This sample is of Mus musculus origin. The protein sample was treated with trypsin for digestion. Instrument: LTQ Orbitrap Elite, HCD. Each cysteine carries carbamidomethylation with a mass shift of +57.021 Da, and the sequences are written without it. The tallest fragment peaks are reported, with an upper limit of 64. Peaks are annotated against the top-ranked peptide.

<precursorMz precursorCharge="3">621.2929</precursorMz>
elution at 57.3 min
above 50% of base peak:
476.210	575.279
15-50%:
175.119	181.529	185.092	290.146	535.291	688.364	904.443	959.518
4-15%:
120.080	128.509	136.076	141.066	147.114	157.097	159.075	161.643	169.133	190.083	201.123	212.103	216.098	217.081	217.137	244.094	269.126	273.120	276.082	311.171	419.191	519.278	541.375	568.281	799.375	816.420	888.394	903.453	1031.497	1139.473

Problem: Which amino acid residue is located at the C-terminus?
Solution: Arginine (R).

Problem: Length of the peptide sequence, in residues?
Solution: Residues: 19.

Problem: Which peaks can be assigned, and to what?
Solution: 175.119 (y1 +R), 290.146 (y2 +N[Deamidated]), 419.191 (y3 +E), 476.210 (y4 +G), 575.279 (y5 +V), 688.364 (y6 +L), 816.420 (y7 +Q), 903.453 (y8 +S), 159.075 (b2 +GT), 888.394 (b10), 273.120 (y2-NH3), 141.066 (b2-H2O), 212.103 (b3-H2O), 269.126 (b4-H2O), 157.097 (int VG), 216.098 (int SQ), 244.094 (int DGA)

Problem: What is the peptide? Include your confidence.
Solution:
1. GTAGNALMDGASQLVGEN[Deamidated]R 0.99

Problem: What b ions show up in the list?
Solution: b2 and b10.